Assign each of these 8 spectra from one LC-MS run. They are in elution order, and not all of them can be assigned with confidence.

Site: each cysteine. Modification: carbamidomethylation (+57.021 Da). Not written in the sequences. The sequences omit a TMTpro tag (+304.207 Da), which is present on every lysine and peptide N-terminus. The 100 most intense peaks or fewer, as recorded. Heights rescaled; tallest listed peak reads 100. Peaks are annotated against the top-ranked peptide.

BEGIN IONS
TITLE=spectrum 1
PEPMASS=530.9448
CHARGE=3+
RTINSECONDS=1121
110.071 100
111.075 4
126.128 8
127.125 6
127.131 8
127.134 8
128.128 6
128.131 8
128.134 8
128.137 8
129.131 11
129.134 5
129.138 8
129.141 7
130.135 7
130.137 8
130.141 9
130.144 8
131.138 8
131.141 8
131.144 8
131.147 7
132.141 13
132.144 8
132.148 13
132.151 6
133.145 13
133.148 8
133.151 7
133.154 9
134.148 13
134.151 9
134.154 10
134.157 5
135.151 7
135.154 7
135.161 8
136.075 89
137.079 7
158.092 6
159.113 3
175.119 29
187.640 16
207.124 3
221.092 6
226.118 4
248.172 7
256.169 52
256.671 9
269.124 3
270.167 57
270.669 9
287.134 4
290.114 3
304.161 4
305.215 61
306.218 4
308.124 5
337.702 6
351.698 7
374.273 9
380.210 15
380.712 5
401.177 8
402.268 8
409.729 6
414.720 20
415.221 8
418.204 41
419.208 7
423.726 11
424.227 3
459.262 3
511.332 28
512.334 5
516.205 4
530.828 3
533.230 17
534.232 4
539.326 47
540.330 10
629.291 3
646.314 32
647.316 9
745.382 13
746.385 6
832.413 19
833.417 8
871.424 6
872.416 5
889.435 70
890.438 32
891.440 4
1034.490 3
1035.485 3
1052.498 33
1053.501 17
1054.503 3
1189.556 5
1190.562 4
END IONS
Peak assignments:
| m/z | ion |
|---|---|
| 175.119 | y1 +R |
| 304.161 | y2 +E |
| 418.204 | y3 +N |
| 533.230 | y4 +D |
| 646.314 | y5 +L |
| 745.382 | y6 +V |
| 832.413 | y7 +S |
| 889.435 | y8 +G |
| 1052.498 | y9 +Y |
| 1189.556 | y10 +H |
| 402.268 | b1 +P |
| 539.326 | b2 +H |
| 270.167 | b2^2 |
| 351.698 | b3^2 +Y |
| 380.210 | b4^2 +G |
| 423.726 | b5^2 +S |
| 158.092 | y1-NH3 |
| 287.134 | y2-NH3 |
| 401.177 | y3-NH3 |
| 516.205 | y4-NH3 |
| 629.291 | y5-NH3 |
| 871.424 | y8-H2O |
| 872.416 | y8-NH3 |
| 1034.490 | y9-H2O |
| 414.720 | b5-H2O^2 |
| 374.273 | a1 |
| 511.332 | a2 |
| 221.092 | int(YG) |
| 290.114 | int(YGS-H2O) |
| 308.124 | int(YGS) |
| 415.221 | int(SVLD) |
| 110.071 | Imm-H |
| 136.075 | Imm-Y |
| 305.215 | intact tag |
| 126.128 | tag reporter |
| 127.125 | tag reporter |
| 127.131 | tag reporter |
| 127.134 | tag reporter |
| 128.128 | tag reporter |
| 128.131 | tag reporter |
| 128.134 | tag reporter |
| 128.137 | tag reporter |
| 129.131 | tag reporter |
| 129.134 | tag reporter |
| 129.138 | tag reporter |
| 129.141 | tag reporter |
| 130.135 | tag reporter |
| 130.137 | tag reporter |
| 130.141 | tag reporter |
| 130.144 | tag reporter |
| 131.138 | tag reporter |
| 131.141 | tag reporter |
| 131.144 | tag reporter |
| 131.147 | tag reporter |
| 132.141 | tag reporter |
| 132.144 | tag reporter |
| 132.148 | tag reporter |
| 132.151 | tag reporter |
| 133.145 | tag reporter |
| 133.148 | tag reporter |
| 133.151 | tag reporter |
| 133.154 | tag reporter |
| 134.148 | tag reporter |
| 134.151 | tag reporter |
| 134.154 | tag reporter |
| 134.157 | tag reporter |
| 135.151 | tag reporter |
| 135.154 | tag reporter |
| 135.161 | tag reporter |
| 111.075 | Imm-H M+1 |
| 137.079 | Imm-Y M+1 |
| 270.669 | b2^2 M+1 |
| 306.218 | intact tag M+1 |
| 380.712 | b4^2 M+1 |
| 419.208 | y3 M+1 |
| 424.227 | b5^2 M+1 |
| 512.334 | a2 M+1 |
| 534.232 | y4 M+1 |
| 540.330 | b2 M+1 |
| 647.316 | y5 M+1 |
| 746.385 | y6 M+1 |
| 833.417 | y7 M+1 |
| 890.438 | y8 M+1 |
| 891.440 | y8 M+2 |
| 1035.485 | y9-H2O M+1 |
| 1053.501 | y9 M+1 |
| 1054.503 | y9 M+2 |
| 1190.562 | y10 M+1 |
ID: PHYGSVLDNER (confidence 0.99)
Modified residues: only the fixed ones
Molecular formula: C63[13C]7H108N18[15N]2O22
Residues whose order the peaks leave open: none

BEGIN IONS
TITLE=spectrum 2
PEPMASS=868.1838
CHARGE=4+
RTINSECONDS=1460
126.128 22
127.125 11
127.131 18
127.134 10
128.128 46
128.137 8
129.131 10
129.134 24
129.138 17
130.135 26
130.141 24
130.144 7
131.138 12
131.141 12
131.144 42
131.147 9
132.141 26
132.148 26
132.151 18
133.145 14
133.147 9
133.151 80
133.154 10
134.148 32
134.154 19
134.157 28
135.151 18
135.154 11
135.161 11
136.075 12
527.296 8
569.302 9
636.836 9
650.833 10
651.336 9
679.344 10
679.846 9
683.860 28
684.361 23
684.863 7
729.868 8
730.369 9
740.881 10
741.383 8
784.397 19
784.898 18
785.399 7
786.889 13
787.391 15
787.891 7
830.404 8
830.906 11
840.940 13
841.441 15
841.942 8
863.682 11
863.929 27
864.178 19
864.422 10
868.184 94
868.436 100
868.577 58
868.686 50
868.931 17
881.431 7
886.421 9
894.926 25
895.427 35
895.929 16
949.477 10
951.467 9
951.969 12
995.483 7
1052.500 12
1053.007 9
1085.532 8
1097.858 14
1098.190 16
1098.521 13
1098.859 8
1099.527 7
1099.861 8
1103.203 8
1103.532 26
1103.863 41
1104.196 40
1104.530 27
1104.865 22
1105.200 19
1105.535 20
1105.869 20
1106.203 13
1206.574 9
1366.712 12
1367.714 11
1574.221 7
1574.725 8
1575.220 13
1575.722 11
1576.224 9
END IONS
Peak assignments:
| m/z | ion |
|---|---|
| 527.296 | y6^2 |
| 1366.712 | y9 +PSE |
| 683.860 | y9^2 |
| 740.881 | y10^2 +N |
| 784.397 | y11^2 +S |
| 840.940 | y12^2 +L |
| 569.302 | b8^2 |
| 650.833 | b9^2 +Y |
| 679.344 | b10^2 +G |
| 729.868 | b11^2 +T |
| 786.889 | b12^2 +N |
| 830.404 | b13^2 +S |
| 894.926 | b14^2 +E |
| 951.467 | b15^2 +L |
| 886.421 | b14-NH3^2 |
| 863.682 | parent-NH3^4 |
| 136.075 | Imm-Y |
| 126.128 | tag reporter |
| 127.125 | tag reporter |
| 127.131 | tag reporter |
| 127.134 | tag reporter |
| 128.128 | tag reporter |
| 128.137 | tag reporter |
| 129.131 | tag reporter |
| 129.134 | tag reporter |
| 129.138 | tag reporter |
| 130.135 | tag reporter |
| 130.141 | tag reporter |
| 130.144 | tag reporter |
| 131.138 | tag reporter |
| 131.141 | tag reporter |
| 131.144 | tag reporter |
| 131.147 | tag reporter |
| 132.141 | tag reporter |
| 132.148 | tag reporter |
| 132.151 | tag reporter |
| 133.145 | tag reporter |
| 133.147 | tag reporter |
| 133.151 | tag reporter |
| 133.154 | tag reporter |
| 134.148 | tag reporter |
| 134.154 | tag reporter |
| 134.157 | tag reporter |
| 135.151 | tag reporter |
| 135.154 | tag reporter |
| 135.161 | tag reporter |
| 651.336 | b9^2 M+1 |
| 679.846 | b10^2 M+1 |
| 684.361 | y9^2 M+1 |
| 684.863 | y9^2 M+2 |
| 730.369 | b11^2 M+1 |
| 741.383 | y10^2 M+1 |
| 784.898 | y11^2 M+1 |
| 785.399 | y11^2 M+2 |
| 787.391 | b12^2 M+1 |
| 787.891 | b12^2 M+2 |
| 830.906 | b13^2 M+1 |
| 841.441 | y12^2 M+1 |
| 841.942 | y12^2 M+2 |
| 863.929 | parent-NH3^4 M+1 |
| 864.178 | parent-NH3^4 M+2 |
| 864.422 | parent-NH3^4 M+3 |
| 895.427 | b14^2 M+1 |
| 895.929 | b14^2 M+2 |
| 951.969 | b15^2 M+1 |
| 1367.714 | y9 M+1 |
ID: RGPNYTSGYGTNSELSNPSETESERK as its M+1 isotope (confidence 0.99)
Modified residues: only the fixed ones
Molecular formula: C133[13C]14H232N38[15N]4O54
Residues whose order the peaks leave open: R1-G8, P18-E20, T21-K26

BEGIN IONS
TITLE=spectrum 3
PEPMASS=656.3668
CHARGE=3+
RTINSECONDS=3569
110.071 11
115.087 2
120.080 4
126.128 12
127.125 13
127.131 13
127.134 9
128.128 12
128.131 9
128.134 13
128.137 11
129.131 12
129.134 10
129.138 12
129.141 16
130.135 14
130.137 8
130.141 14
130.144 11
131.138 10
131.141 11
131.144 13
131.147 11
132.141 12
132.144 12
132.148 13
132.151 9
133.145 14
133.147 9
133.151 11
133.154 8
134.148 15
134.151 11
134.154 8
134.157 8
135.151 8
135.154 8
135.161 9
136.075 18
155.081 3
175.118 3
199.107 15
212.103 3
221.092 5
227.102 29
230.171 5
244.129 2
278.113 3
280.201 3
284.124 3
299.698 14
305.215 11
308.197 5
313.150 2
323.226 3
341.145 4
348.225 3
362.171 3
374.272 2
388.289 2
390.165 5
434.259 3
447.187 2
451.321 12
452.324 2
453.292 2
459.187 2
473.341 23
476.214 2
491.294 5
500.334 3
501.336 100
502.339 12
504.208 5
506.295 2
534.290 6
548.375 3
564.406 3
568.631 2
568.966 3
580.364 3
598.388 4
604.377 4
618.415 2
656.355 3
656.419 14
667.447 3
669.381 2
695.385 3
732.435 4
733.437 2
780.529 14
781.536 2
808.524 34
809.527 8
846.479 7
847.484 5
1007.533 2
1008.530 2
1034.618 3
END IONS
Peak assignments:
| m/z | ion |
|---|---|
| 451.321 | y1 +K |
| 580.364 | y2 +E |
| 695.385 | y3 +D |
| 1007.533 | y6 +PSQ |
| 491.294 | b1 +W |
| 604.377 | b2 +L |
| 732.435 | b3 +Q |
| 846.479 | b4 +N |
| 305.215 | intact tag |
| 126.128 | tag reporter |
| 127.125 | tag reporter |
| 127.131 | tag reporter |
| 127.134 | tag reporter |
| 128.128 | tag reporter |
| 128.131 | tag reporter |
| 128.134 | tag reporter |
| 128.137 | tag reporter |
| 129.131 | tag reporter |
| 129.134 | tag reporter |
| 129.138 | tag reporter |
| 129.141 | tag reporter |
| 130.135 | tag reporter |
| 130.137 | tag reporter |
| 130.141 | tag reporter |
| 130.144 | tag reporter |
| 131.138 | tag reporter |
| 131.141 | tag reporter |
| 131.144 | tag reporter |
| 131.147 | tag reporter |
| 132.141 | tag reporter |
| 132.144 | tag reporter |
| 132.148 | tag reporter |
| 132.151 | tag reporter |
| 133.145 | tag reporter |
| 133.147 | tag reporter |
| 133.151 | tag reporter |
| 133.154 | tag reporter |
| 134.148 | tag reporter |
| 134.151 | tag reporter |
| 134.154 | tag reporter |
| 134.157 | tag reporter |
| 135.151 | tag reporter |
| 135.154 | tag reporter |
| 135.161 | tag reporter |
| 452.324 | y1 M+1 |
| 733.437 | b3 M+1 |
| 847.484 | b4 M+1 |
| 1008.530 | y6 M+1 |
ID: WLQNIPSQDEK as its M+1 isotope (confidence 0.90)
Modified residues: only the fixed ones
Molecular formula: C76[13C]14H142N18[15N]4O26
Residues whose order the peaks leave open: P6-Q8

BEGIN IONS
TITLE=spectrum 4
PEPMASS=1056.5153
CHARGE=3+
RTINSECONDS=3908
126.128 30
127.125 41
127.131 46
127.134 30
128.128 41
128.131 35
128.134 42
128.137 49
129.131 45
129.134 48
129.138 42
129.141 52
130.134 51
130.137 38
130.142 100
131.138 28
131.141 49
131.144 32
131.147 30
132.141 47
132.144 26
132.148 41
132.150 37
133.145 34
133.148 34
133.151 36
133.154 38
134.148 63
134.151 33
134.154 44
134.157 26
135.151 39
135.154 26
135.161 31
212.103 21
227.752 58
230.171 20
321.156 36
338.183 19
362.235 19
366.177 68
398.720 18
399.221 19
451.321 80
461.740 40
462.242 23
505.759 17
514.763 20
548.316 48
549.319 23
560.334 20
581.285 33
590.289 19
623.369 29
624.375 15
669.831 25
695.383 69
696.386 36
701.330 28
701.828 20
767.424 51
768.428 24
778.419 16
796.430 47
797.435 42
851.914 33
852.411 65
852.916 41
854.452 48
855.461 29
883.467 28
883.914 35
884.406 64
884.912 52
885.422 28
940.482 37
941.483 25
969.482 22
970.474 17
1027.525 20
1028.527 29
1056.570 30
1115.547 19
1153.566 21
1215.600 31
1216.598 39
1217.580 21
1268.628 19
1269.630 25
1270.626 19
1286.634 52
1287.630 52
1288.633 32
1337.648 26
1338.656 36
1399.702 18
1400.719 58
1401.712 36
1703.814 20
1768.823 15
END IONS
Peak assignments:
| m/z | ion |
|---|---|
| 451.321 | y1 +K |
| 623.369 | y3 +GD |
| 767.424 | y5 +GS |
| 854.452 | y6 +S |
| 969.482 | y7 +D |
| 1217.580 | y9 +TM(ox) |
| 701.330 | y11^2 +PS |
| 883.914 | y15^2 |
| 362.235 | b1 +G |
| 548.316 | b2 +W |
| 695.383 | b3 +F |
| 796.430 | b4 +T |
| 883.467 | b5 +S |
| 940.482 | b6 +G |
| 1027.525 | b7 +S |
| 1215.600 | b9 +ST |
| 1286.634 | b10 +A |
| 1399.702 | b11 +L |
| 1153.566 | y9-CH4SO |
| 1337.648 | y11-CH4SO |
| 851.914 | y15-CH4SO^2 |
| 778.419 | b4-H2O |
| 1268.628 | b10-H2O |
| 366.177 | int(PGPN) |
| 126.128 | tag reporter |
| 127.125 | tag reporter |
| 127.131 | tag reporter |
| 127.134 | tag reporter |
| 128.128 | tag reporter |
| 128.131 | tag reporter |
| 128.134 | tag reporter |
| 128.137 | tag reporter |
| 129.131 | tag reporter |
| 129.134 | tag reporter |
| 129.138 | tag reporter |
| 129.141 | tag reporter |
| 130.134 | tag reporter |
| 130.137 | tag reporter |
| 130.142 | tag reporter |
| 131.138 | tag reporter |
| 131.141 | tag reporter |
| 131.144 | tag reporter |
| 131.147 | tag reporter |
| 132.141 | tag reporter |
| 132.144 | tag reporter |
| 132.148 | tag reporter |
| 132.150 | tag reporter |
| 133.145 | tag reporter |
| 133.148 | tag reporter |
| 133.151 | tag reporter |
| 133.154 | tag reporter |
| 134.148 | tag reporter |
| 134.151 | tag reporter |
| 134.154 | tag reporter |
| 134.157 | tag reporter |
| 135.151 | tag reporter |
| 135.154 | tag reporter |
| 135.161 | tag reporter |
| 549.319 | b2 M+1 |
| 624.375 | y3 M+1 |
| 696.386 | b3 M+1 |
| 701.828 | y11^2 M+1 |
| 768.428 | y5 M+1 |
| 797.435 | b4 M+1 |
| 852.411 | y15-CH4SO^2 M+1 |
| 852.916 | y15-CH4SO^2 M+2 |
| 855.461 | y6 M+1 |
| 941.483 | b6 M+1 |
| 1028.527 | b7 M+1 |
| 1216.598 | b9 M+1 |
| 1269.630 | b10-H2O M+1 |
| 1270.626 | b10-H2O M+2 |
| 1287.630 | b10 M+1 |
| 1288.633 | b10 M+2 |
| 1338.656 | y11-CH4SO M+1 |
ID: GWFTSGSSTALPGPNPSTM(ox)DSGSGDK as its M+2 isotope (confidence 0.75); GWFTSGSSTALPGPN(deam)PSTM(ox)DSGSGDK as its M+1 isotope (confidence 0.20)
The extra dalton could be deamidation or an isotope peak.

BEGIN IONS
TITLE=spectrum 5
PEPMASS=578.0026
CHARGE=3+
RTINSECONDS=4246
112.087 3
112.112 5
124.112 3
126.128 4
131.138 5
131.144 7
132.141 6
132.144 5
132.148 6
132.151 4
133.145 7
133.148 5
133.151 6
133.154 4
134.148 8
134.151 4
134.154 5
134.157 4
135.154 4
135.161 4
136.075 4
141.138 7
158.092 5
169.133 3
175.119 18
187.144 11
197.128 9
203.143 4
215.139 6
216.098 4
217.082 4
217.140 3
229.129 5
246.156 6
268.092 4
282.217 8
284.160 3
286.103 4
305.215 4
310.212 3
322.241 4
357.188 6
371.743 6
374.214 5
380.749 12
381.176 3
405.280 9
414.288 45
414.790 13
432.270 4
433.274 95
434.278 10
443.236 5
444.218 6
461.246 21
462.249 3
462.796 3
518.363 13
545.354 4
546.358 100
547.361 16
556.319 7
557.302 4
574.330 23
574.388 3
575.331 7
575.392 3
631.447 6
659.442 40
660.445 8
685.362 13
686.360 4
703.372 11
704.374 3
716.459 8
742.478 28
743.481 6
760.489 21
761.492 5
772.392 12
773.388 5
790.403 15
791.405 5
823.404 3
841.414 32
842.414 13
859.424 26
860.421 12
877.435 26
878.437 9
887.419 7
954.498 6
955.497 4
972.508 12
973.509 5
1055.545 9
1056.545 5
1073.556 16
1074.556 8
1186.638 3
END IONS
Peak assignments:
| m/z | ion |
|---|---|
| 175.119 | y1 +R |
| 246.156 | y2 +A |
| 374.214 | y3 +Q |
| 461.246 | y4 +S |
| 574.330 | y5 +L |
| 703.372 | y6 +E |
| 772.392 | y7 +S(-h2o) |
| 859.424 | y8 +S |
| 972.508 | y9 +L |
| 1073.556 | y10 +T |
| 1186.638 | y11 +L |
| 433.274 | b1 +Q |
| 546.358 | b2 +L |
| 659.442 | b3 +L |
| 760.489 | b4 +T |
| 158.092 | y1-NH3 |
| 229.129 | y2-NH3 |
| 357.188 | y3-NH3 |
| 443.236 | y4-H2O |
| 444.218 | y4-NH3 |
| 556.319 | y5-H2O |
| 557.302 | y5-NH3 |
| 685.362 | y6-H2O |
| 841.414 | y8-H2O |
| 954.498 | y9-H2O |
| 1055.545 | y10-H2O |
| 742.478 | b4-H2O |
| 405.280 | a1 |
| 518.363 | a2 |
| 631.447 | a3 |
| 187.144 | int(LT-CO) |
| 197.128 | int(LT-H2O) |
| 215.139 | int(LT) |
| 216.098 | int(SQ) |
| 268.092 | int(SS(-h2o)E-H2O) |
| 286.103 | int(SS(-h2o)E) |
| 112.087 | Imm-R-NH3 |
| 305.215 | intact tag |
| 126.128 | tag reporter |
| 131.138 | tag reporter |
| 131.144 | tag reporter |
| 132.141 | tag reporter |
| 132.144 | tag reporter |
| 132.148 | tag reporter |
| 132.151 | tag reporter |
| 133.145 | tag reporter |
| 133.148 | tag reporter |
| 133.151 | tag reporter |
| 133.154 | tag reporter |
| 134.148 | tag reporter |
| 134.151 | tag reporter |
| 134.154 | tag reporter |
| 134.157 | tag reporter |
| 135.154 | tag reporter |
| 135.161 | tag reporter |
| 434.278 | b1 M+1 |
| 462.249 | y4 M+1 |
| 547.361 | b2 M+1 |
| 575.331 | y5 M+1 |
| 660.445 | b3 M+1 |
| 686.360 | y6-H2O M+1 |
| 704.374 | y6 M+1 |
| 743.481 | b4-H2O M+1 |
| 761.492 | b4 M+1 |
| 842.414 | y8-H2O M+1 |
| 860.421 | y8 M+1 |
| 955.497 | y9-H2O M+1 |
| 973.509 | y9 M+1 |
| 1056.545 | y10-H2O M+1 |
| 1074.556 | y10 M+1 |
ID: QLLTLSS(-h2o)ELSQAR (confidence 0.55); QLLTLS(-h2o)SELSQAR (confidence 0.25); QLLTLSSE(-h2o)LSQAR (confidence 0.05)
Positional isomers that this scan does not fully resolve.

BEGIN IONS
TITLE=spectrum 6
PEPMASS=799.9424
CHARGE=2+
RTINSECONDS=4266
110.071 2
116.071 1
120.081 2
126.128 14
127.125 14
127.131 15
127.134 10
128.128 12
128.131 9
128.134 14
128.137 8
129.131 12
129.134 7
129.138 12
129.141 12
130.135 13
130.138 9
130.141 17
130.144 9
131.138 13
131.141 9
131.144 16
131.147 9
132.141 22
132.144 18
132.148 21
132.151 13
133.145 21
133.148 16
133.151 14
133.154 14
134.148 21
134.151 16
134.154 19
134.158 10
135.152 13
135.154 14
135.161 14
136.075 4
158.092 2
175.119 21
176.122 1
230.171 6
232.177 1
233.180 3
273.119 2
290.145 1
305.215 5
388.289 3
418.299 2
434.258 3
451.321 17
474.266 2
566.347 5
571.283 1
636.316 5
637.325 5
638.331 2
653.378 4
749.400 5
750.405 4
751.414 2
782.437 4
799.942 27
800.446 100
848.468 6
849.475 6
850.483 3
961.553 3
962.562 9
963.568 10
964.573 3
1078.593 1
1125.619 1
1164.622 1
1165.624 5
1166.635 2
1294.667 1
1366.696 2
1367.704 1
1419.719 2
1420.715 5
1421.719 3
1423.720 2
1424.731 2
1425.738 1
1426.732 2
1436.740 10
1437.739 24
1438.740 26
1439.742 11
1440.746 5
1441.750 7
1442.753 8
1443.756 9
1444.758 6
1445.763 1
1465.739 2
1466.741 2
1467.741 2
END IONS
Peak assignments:
| m/z | ion |
|---|---|
| 175.119 | y1 +R |
| 290.145 | y2 +D |
| 474.266 | y4 +AL |
| 962.562 | y8 |
| 1164.622 | y10 +SD |
| 434.258 | b1 +E |
| 636.316 | b3 +SD |
| 749.400 | b4 +I |
| 848.468 | b5 +V |
| 961.553 | b6 +L |
| 158.092 | y1-NH3 |
| 273.119 | y2-NH3 |
| 136.075 | Imm-Y |
| 305.215 | intact tag |
| 126.128 | tag reporter |
| 127.125 | tag reporter |
| 127.131 | tag reporter |
| 127.134 | tag reporter |
| 128.128 | tag reporter |
| 128.131 | tag reporter |
| 128.134 | tag reporter |
| 128.137 | tag reporter |
| 129.131 | tag reporter |
| 129.134 | tag reporter |
| 129.138 | tag reporter |
| 129.141 | tag reporter |
| 130.135 | tag reporter |
| 130.138 | tag reporter |
| 130.141 | tag reporter |
| 130.144 | tag reporter |
| 131.138 | tag reporter |
| 131.141 | tag reporter |
| 131.144 | tag reporter |
| 131.147 | tag reporter |
| 132.141 | tag reporter |
| 132.144 | tag reporter |
| 132.148 | tag reporter |
| 132.151 | tag reporter |
| 133.145 | tag reporter |
| 133.148 | tag reporter |
| 133.151 | tag reporter |
| 133.154 | tag reporter |
| 134.148 | tag reporter |
| 134.151 | tag reporter |
| 134.154 | tag reporter |
| 134.158 | tag reporter |
| 135.152 | tag reporter |
| 135.154 | tag reporter |
| 135.161 | tag reporter |
| 176.122 | y1 M+1 |
| 637.325 | b3 M+1 |
| 638.331 | b3 M+2 |
| 750.405 | b4 M+1 |
| 751.414 | b4 M+2 |
| 849.475 | b5 M+1 |
| 850.483 | b5 M+2 |
| 963.568 | y8 M+1 |
| 964.573 | y8 M+2 |
| 1165.624 | y10 M+1 |
| 1166.635 | y10 M+2 |
ID: ESDIVLYALDR as its M+1 isotope (confidence 0.99)
Modified residues: only the fixed ones
Molecular formula: C65[13C]7H117N15[15N]2O23
Residues whose order the peaks leave open: S2-D3, A8-L9

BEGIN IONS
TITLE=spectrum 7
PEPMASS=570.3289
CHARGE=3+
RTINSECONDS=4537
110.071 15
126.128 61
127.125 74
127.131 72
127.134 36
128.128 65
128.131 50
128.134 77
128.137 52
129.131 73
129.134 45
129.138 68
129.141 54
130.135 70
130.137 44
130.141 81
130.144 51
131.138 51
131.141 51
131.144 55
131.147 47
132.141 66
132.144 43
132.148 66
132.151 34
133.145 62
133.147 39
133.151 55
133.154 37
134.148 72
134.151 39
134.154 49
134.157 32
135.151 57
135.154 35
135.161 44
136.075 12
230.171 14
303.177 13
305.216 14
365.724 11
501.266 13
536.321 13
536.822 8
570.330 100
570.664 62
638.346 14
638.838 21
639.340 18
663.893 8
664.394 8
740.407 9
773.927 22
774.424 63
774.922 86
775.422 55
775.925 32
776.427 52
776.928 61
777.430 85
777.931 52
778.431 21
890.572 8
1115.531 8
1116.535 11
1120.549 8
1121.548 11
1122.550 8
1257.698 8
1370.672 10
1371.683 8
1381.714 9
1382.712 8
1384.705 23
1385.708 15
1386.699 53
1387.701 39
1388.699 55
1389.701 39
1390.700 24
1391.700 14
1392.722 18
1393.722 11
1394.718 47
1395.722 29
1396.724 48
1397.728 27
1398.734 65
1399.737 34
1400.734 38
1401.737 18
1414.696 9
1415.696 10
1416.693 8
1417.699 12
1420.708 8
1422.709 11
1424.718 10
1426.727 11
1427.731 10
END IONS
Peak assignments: -
ID: unassigned

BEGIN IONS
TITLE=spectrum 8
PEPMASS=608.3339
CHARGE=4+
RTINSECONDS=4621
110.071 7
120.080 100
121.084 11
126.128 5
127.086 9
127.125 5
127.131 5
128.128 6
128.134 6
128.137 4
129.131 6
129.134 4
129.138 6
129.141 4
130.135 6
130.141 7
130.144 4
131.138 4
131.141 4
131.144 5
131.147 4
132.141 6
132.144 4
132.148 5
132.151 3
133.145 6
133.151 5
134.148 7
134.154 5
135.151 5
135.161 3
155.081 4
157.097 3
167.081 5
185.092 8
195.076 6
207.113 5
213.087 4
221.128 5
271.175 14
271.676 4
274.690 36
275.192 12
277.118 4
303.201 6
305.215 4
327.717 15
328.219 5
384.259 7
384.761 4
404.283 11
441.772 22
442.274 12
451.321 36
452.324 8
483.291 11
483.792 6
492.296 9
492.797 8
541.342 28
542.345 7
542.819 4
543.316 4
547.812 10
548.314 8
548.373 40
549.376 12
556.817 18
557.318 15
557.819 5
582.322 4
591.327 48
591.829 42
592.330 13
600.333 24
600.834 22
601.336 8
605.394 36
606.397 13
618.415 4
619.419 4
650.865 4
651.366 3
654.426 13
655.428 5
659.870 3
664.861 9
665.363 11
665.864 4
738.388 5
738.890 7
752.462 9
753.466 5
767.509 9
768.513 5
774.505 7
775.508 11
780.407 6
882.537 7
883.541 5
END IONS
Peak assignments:
| m/z | ion |
|---|---|
| 451.321 | y1 +K |
| 548.373 | y2 +P |
| 274.690 | y2^2 |
| 605.394 | y3 +G |
| 303.201 | y3^2 |
| 752.462 | y4 +F |
| 404.283 | b1 +V |
| 541.342 | b2 +H |
| 271.175 | b2^2 |
| 654.426 | b3 +I |
| 327.717 | b3^2 |
| 767.509 | b4 +L |
| 384.259 | b4^2 |
| 882.537 | b5 +D |
| 441.772 | b5^2 |
| 492.296 | b6^2 +T |
| 556.817 | b7^2 +E |
| 600.333 | b8^2 +S |
| 738.388 | b10^2 +FE |
| 483.291 | b6-H2O^2 |
| 547.812 | b7-H2O^2 |
| 591.327 | b8-H2O^2 |
| 664.861 | b9-H2O^2 |
| 127.086 | int(GP-CO) |
| 155.081 | int(GP) |
| 277.118 | int(FE) |
| 110.071 | Imm-H |
| 120.080 | Imm-F |
| 305.215 | intact tag |
| 126.128 | tag reporter |
| 127.125 | tag reporter |
| 127.131 | tag reporter |
| 128.128 | tag reporter |
| 128.134 | tag reporter |
| 128.137 | tag reporter |
| 129.131 | tag reporter |
| 129.134 | tag reporter |
| 129.138 | tag reporter |
| 129.141 | tag reporter |
| 130.135 | tag reporter |
| 130.141 | tag reporter |
| 130.144 | tag reporter |
| 131.138 | tag reporter |
| 131.141 | tag reporter |
| 131.144 | tag reporter |
| 131.147 | tag reporter |
| 132.141 | tag reporter |
| 132.144 | tag reporter |
| 132.148 | tag reporter |
| 132.151 | tag reporter |
| 133.145 | tag reporter |
| 133.151 | tag reporter |
| 134.148 | tag reporter |
| 134.154 | tag reporter |
| 135.151 | tag reporter |
| 135.161 | tag reporter |
| 121.084 | Imm-F M+1 |
| 271.676 | b2^2 M+1 |
| 275.192 | y2^2 M+1 |
| 328.219 | b3^2 M+1 |
| 384.761 | b4^2 M+1 |
| 442.274 | b5^2 M+1 |
| 452.324 | y1 M+1 |
| 483.792 | b6-H2O^2 M+1 |
| 492.797 | b6^2 M+1 |
| 542.345 | b2 M+1 |
| 548.314 | b7-H2O^2 M+1 |
| 549.376 | y2 M+1 |
| 557.318 | b7^2 M+1 |
| 557.819 | b7^2 M+2 |
| 591.829 | b8-H2O^2 M+1 |
| 592.330 | b8-H2O^2 M+2 |
| 600.834 | b8^2 M+1 |
| 601.336 | b8^2 M+2 |
| 606.397 | y3 M+1 |
| 655.428 | b3 M+1 |
| 665.363 | b9-H2O^2 M+1 |
| 665.864 | b9-H2O^2 M+2 |
| 738.890 | b10^2 M+1 |
| 753.466 | y4 M+1 |
| 768.513 | b4 M+1 |
| 883.541 | b5 M+1 |
ID: VHILDTESFETTFGPK as its M+1 isotope (confidence 0.99)
Modified residues: only the fixed ones
Molecular formula: C99[13C]14H175N21[15N]4O33
Residues whose order the peaks leave open: F9-E10

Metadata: Biological source: Homo sapiens. The sample: material: cells. The protease here was trypsin. Fragmentation was done with HCD.